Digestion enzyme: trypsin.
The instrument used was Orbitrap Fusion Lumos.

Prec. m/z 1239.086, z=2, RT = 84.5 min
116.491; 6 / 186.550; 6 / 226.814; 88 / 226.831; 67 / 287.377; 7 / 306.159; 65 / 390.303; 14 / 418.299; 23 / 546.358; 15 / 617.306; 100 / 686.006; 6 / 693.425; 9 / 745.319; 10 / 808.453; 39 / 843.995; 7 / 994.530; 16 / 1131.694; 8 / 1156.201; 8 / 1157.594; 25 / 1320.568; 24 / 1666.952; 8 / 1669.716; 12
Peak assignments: y2 306.159 | a1 390.303 | b1 418.299 | b2 546.358 | y5 617.306 | b3 693.425 | b4 808.453 | b5 994.530 | b6 1157.594 | y12 1320.568 | y14 1669.716
Proposed sequence: (tmtpro)-IQFDWYPTSDSTDPVDMR
Conf.: 90%
PTMs: a TMTpro tag on the N-terminus | Chemical formula: C104[13C]7H162N24[15N]2O36S | Share of listed intensity explained: 61% | Bonds covered: 8 of 17 | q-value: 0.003 | Order taken from the database: P7-D13, P14-D16, M17-R18